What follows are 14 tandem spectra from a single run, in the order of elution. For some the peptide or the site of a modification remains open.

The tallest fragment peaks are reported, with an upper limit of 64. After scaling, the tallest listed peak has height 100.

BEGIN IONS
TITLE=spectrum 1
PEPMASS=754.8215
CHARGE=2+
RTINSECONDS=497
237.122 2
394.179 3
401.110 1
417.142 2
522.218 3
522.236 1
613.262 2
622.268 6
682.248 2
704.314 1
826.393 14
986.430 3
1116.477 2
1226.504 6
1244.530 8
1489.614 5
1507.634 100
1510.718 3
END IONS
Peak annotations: 237.12 [a2], 522.22 [b4], 613.26 [y10-H2O^2], 622.27 [y10^2], 682.25 [b5], 826.39 [y7], 986.43 [y8], 1226.50 [y10-NH3], 1507.63 [parent]
Top hit: TYQEC(+57.02)PSC(+57.02)HGLR with an M+1 precursor
Estimated confidence: 90%

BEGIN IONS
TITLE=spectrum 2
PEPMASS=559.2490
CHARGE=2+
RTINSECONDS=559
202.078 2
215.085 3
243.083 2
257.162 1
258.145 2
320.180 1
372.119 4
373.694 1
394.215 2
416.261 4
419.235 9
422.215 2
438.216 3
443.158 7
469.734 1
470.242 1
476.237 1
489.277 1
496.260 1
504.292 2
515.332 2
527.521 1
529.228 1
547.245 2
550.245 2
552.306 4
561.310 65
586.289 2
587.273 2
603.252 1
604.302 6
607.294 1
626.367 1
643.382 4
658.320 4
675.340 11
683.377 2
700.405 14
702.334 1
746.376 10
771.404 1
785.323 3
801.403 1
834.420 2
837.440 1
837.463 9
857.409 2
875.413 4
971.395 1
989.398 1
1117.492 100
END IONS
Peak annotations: 215.09 [a2], 243.08 [b2], 258.15 [y2-H2O], 372.12 [b3], 373.69 [y7^2], 438.22 [y8^2], 443.16 [b4], 489.28 [y4], 550.25 [parent-H2O^2], 586.29 [y5-H2O], 587.27 [y5-NH3], 604.30 [y5], 658.32 [y6-NH3], 675.34 [y6], 746.38 [y7], 785.32 [b7], 857.41 [y8-H2O], 875.41 [y8], 971.40 [b9], 1117.49 [parent]
Top hit: C(+39.99)VEAADRGEK
Estimated confidence: 75%

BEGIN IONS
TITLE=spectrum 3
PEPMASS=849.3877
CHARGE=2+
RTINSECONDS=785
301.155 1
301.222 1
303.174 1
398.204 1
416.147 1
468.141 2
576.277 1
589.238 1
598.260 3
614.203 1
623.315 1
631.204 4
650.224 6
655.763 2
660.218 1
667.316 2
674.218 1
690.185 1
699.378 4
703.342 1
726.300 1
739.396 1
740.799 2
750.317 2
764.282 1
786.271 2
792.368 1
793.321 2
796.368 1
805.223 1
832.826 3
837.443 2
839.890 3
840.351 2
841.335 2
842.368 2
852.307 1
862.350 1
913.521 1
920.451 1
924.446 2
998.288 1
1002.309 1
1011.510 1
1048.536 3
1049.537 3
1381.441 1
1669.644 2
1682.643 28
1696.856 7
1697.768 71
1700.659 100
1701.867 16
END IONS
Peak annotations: none made
Top hit: unknown

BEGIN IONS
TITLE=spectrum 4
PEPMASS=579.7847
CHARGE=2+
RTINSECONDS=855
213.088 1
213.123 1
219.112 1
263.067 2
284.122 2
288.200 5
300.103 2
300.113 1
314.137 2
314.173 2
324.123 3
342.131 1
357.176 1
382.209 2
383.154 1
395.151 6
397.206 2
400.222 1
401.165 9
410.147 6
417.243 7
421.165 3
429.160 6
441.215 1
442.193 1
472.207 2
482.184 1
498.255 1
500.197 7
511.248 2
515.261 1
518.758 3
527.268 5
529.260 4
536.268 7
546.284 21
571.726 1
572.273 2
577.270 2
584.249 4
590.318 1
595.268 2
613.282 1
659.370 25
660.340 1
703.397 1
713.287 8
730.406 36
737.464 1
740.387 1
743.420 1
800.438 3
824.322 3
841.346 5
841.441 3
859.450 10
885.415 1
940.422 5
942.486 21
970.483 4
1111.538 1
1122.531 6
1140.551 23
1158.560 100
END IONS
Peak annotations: 213.09 [int(ET(-18.01))], 284.12 [int(T(-18.01)EA)], 288.20 [y2], 314.17 [int(EAL)], 342.13 [int(ET(-18.01)E)], 397.21 [int(T(-18.01)EAL)], 400.22 [y3-NH3], 401.17 [a4], 417.24 [y3], 429.16 [b4], 482.18 [b5-H2O], 500.20 [b5], 527.27 [y9-H2O^2], 529.26 [y4-NH3], 536.27 [y9^2], 546.28 [y4], 595.27 [b6-H2O], 613.28 [b6], 659.37 [y5], 730.41 [y6], 841.44 [y7-H2O], 859.45 [y7], 942.49 [y8], 1158.56 [parent]
Top hit: SET(-18.01)EALEELR
Estimated confidence: 85%

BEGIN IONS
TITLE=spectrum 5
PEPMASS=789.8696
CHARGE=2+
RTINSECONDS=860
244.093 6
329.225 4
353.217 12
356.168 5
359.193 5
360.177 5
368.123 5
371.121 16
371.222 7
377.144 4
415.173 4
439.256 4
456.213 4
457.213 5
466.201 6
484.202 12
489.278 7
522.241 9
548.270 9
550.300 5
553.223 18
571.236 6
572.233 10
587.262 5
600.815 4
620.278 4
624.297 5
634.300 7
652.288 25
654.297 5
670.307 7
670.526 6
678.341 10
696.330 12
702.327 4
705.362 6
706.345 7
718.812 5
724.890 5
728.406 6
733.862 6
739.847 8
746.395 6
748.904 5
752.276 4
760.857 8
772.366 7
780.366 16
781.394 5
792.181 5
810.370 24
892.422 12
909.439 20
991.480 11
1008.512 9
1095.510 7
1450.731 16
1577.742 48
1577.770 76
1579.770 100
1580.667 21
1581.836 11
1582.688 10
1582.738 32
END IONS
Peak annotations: 371.12 [b4], 466.20 [b5-H2O], 484.20 [b5], 548.27 [y10^2], 553.22 [b6-H2O], 571.24 [b6], 652.29 [b7-H2O], 670.31 [b7], 696.33 [y6], 810.37 [y7], 892.42 [y8-NH3], 909.44 [y8], 991.48 [y9-NH3], 1008.51 [y9]
Top hit: (-18.01)-EDGSISVVNSGYDVR
Estimated confidence: 35%

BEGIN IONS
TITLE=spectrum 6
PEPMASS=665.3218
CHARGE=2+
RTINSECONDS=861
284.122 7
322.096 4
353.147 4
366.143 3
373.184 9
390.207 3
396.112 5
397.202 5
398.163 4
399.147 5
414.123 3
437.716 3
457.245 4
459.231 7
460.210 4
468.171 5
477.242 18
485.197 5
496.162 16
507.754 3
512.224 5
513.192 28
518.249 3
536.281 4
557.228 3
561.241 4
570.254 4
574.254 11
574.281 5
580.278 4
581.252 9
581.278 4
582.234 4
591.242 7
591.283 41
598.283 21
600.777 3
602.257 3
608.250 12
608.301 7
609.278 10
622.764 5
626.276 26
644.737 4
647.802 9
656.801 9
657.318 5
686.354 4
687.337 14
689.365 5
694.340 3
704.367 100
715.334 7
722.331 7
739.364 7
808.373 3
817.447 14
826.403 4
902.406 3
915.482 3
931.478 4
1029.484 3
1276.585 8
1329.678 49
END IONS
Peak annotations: 284.12 [b3], 373.18 [y3-NH3], 390.21 [y3], 399.15 [b4], 457.25 [y8-H2O^2], 459.23 [y4-H2O], 460.21 [y4-NH3], 477.24 [y4], 485.20 [a5], 496.16 [b5-NH3], 513.19 [b5], 574.25 [y5-NH3], 591.28 [y5], 598.28 [a6], 608.30 [y11-NH3^2], 626.28 [b6], 656.80 [parent-NH3^2], 686.35 [y6-H2O], 687.34 [y6-NH3], 704.37 [y6], 722.33 [b7-NH3], 739.36 [b7], 817.45 [y7], 931.48 [y8], 1029.48 [y9-NH3]
Top hit: N(-17.03)SVDNLLNSTNR
Estimated confidence: 60%

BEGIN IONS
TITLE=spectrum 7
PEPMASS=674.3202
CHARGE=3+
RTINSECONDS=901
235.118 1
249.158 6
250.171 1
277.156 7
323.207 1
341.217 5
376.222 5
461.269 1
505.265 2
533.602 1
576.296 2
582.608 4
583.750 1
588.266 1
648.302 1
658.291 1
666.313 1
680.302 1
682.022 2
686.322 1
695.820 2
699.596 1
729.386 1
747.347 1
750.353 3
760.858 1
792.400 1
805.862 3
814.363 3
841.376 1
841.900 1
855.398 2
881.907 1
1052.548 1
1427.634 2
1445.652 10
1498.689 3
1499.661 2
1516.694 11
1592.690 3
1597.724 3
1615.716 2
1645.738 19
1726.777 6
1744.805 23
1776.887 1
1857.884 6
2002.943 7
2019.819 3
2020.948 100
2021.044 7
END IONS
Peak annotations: 249.16 [a2], 277.16 [b2], 323.21 [y3-H2O], 341.22 [y3], 376.22 [b3], 505.27 [b4], 576.30 [b5], 583.75 [b11^2], 666.31 [y12^2], 814.36 [y16-H2O^2], 1427.63 [y14-H2O], 1445.65 [y14], 1498.69 [y15-H2O], 1499.66 [y15-NH3], 1516.69 [y15], 1645.74 [y16], 1726.78 [y17-H2O], 1744.81 [y17], 1857.88 [y18], 2020.95 [parent]
Top hit: YLVEAGGSDLHLSEGQPPK and an aluminium ion in place of three protons (+23.958 Da), position not fixed by the fragments
Estimated confidence: 40%

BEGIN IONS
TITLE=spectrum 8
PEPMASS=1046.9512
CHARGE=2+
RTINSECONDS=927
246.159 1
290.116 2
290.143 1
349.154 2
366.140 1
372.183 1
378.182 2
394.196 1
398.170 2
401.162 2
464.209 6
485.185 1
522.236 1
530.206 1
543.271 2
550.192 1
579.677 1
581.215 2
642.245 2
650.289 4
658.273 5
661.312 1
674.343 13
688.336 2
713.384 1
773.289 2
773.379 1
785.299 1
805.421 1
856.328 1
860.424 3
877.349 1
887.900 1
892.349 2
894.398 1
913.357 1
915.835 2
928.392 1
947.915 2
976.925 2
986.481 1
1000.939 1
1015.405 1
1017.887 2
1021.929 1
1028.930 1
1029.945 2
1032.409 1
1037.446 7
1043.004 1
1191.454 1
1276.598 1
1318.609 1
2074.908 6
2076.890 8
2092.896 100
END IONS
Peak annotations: 290.14 [y2], 401.16 [b4], 464.21 [y4], 522.24 [y10-H2O^2], 530.21 [b5], 658.27 [b6], 674.34 [y6], 773.29 [b7], 856.33 [b8-H2O], 860.42 [y7], 887.90 [y17-NH3^2], 913.36 [b9-H2O], 986.48 [y9-H2O], 1032.41 [b10], 2092.90 [parent]
Top hit: N(+0.98)GEVEQDTGTGGSWPISSDR
Estimated confidence: 90%

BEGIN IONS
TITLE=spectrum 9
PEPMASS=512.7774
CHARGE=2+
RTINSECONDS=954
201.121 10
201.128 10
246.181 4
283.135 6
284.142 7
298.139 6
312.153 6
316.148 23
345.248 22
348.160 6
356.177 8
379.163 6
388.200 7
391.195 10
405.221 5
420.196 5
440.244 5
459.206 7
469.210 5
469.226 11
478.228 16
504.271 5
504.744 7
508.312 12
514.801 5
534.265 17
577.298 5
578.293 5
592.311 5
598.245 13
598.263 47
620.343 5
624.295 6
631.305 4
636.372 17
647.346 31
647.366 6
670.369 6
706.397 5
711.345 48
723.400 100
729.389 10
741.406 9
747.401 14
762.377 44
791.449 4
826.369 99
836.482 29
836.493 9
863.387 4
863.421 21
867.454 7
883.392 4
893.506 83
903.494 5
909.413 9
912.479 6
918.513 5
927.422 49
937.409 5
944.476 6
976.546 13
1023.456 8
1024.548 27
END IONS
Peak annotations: 246.18 [y2], 284.14 [b3-H2O], 345.25 [y3], 379.16 [int(SQY)], 391.20 [int(QYV)], 478.23 [int(SQYV)], 508.31 [y4], 636.37 [y5], 723.40 [y6], 836.48 [y7], 893.51 [y8], 1024.55 [parent]
Top hit: MGLSQYVVK
Estimated confidence: 99%

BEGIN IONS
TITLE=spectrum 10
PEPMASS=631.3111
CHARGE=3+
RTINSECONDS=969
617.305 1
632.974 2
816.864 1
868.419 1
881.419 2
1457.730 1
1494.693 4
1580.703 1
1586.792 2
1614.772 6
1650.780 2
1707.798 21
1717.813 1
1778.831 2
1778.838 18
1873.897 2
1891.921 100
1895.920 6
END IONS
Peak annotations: 1494.69 [y14], 1614.77 [b17], 1650.78 [y16], 1707.80 [y17], 1778.84 [y18], 1891.92 [parent]
Top hit: LAGGVAVIHVGAATETEMK and a calcium ion in place of two protons (+37.947 Da), position not fixed by the fragments
Estimated confidence: 40%

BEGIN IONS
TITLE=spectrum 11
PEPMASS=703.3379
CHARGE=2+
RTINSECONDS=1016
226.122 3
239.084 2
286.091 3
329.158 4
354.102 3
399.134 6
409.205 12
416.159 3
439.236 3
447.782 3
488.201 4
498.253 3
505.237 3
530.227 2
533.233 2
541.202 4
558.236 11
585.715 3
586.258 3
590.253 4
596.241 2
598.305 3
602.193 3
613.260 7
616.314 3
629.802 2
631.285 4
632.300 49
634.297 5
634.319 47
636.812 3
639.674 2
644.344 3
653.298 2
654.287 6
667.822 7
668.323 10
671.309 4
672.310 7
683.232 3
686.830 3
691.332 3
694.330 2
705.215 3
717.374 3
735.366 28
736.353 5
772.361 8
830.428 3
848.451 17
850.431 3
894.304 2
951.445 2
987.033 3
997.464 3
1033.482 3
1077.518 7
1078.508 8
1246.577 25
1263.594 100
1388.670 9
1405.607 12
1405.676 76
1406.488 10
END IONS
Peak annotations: 329.16 [b3], 409.21 [y3], 416.16 [int(WNN(+0.98))], 541.20 [b5-NH3], 558.24 [b5], 616.31 [y5-H2O], 632.30 [y10^2], 634.32 [y5], 653.30 [b6-H2O], 654.29 [b6-NH3], 667.82 [y11^2], 668.32 [y11^2 13C], 671.31 [b6], 694.33 [parent-H2O^2], 735.37 [y6], 772.36 [b7], 830.43 [y7-H2O], 848.45 [y7], 997.46 [b9], 1077.52 [y9], 1246.58 [y10-NH3], 1263.59 [y10], 1405.68 [parent]
Top hit: AAWNN(+0.98)ITPQFDK
Estimated confidence: 75%
Close rivals: AAWN(+0.98)NITPQFDK (25%)

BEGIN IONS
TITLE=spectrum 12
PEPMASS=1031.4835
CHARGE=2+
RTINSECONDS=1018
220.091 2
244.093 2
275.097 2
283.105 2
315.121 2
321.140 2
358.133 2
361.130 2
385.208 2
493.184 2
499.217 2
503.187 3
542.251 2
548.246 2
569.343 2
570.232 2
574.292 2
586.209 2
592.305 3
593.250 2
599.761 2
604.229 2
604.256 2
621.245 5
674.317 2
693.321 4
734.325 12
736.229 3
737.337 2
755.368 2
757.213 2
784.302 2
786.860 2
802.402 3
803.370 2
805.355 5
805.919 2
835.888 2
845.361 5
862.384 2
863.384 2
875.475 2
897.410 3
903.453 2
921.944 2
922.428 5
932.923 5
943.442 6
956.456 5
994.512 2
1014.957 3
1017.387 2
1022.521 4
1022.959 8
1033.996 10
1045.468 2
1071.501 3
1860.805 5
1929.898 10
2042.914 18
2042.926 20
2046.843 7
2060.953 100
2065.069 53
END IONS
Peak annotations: 220.09 [y2], 321.14 [y3], 493.18 [y5], 621.25 [y6], 734.33 [y7], 805.36 [y8], 845.36 [y9-NH3], 862.38 [y9], 863.38 [y9 13C], 921.94 [b18^2], 943.44 [b8], 956.46 [b19-H2O^2], 1022.96 [parent-NH3^2], 1929.90 [b19]
Top hit: VVAQHNYMSGLGALQGDTSN
Estimated confidence: 90%

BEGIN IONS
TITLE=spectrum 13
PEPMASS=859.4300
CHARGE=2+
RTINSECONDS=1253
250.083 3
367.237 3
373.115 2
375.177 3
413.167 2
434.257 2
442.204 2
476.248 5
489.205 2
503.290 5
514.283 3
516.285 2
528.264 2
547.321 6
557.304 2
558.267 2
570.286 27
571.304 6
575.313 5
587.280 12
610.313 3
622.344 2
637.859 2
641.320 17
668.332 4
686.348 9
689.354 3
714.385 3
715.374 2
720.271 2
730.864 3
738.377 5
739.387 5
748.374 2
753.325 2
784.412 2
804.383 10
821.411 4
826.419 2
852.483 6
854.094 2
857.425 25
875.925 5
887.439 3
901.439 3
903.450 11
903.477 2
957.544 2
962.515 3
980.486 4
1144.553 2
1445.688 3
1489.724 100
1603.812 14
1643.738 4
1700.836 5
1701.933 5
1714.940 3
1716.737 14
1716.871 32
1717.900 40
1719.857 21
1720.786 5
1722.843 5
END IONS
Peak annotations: 476.25 [b5], 503.29 [y4], 547.32 [a6], 557.30 [b6-H2O], 575.31 [b6], 689.35 [y6], 730.86 [y12^2], 738.38 [b7], 901.44 [b8]
Top hit: SGLFAVYYQDATLNR
Estimated confidence: 90%

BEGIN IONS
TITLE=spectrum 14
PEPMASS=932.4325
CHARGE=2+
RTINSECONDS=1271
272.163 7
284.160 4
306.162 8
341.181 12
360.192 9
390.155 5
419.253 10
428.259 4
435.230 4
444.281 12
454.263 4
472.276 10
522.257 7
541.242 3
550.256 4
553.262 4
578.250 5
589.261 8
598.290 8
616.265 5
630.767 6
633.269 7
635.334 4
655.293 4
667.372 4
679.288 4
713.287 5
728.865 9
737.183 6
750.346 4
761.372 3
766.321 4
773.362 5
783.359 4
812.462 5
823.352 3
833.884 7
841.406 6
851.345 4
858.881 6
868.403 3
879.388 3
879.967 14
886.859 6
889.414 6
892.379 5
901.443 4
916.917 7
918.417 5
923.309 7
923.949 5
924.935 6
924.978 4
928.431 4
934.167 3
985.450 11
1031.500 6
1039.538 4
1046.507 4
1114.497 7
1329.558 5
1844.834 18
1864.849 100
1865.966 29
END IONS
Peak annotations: 284.16 [b3-H2O], 306.16 [y2], 341.18 [b4-H2O], 444.28 [a5], 454.26 [b5-H2O], 472.28 [b5], 635.33 [b6], 841.41 [y6], 918.42 [b9-H2O], 928.43 [y7], 985.45 [y8], 1114.50 [y9]
Top hit: SLTGIYDEGSFQM(+15.99)LMR
Estimated confidence: 60%
Close rivals: SLTGIYDEGSFQMLM(+15.99)R (30%)

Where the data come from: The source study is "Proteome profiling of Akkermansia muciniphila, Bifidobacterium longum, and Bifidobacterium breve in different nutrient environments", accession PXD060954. Material from Akkermansia muciniphila ATCC BAA-835 was analysed. Experimental condition: strain: ATCC BAA-835; treatment: monoculture; medium: BHI base medium; material: cell pellet; time: 24 h. Peptides were generated by digestion with trypsin. Instrument | timsTOF Pro.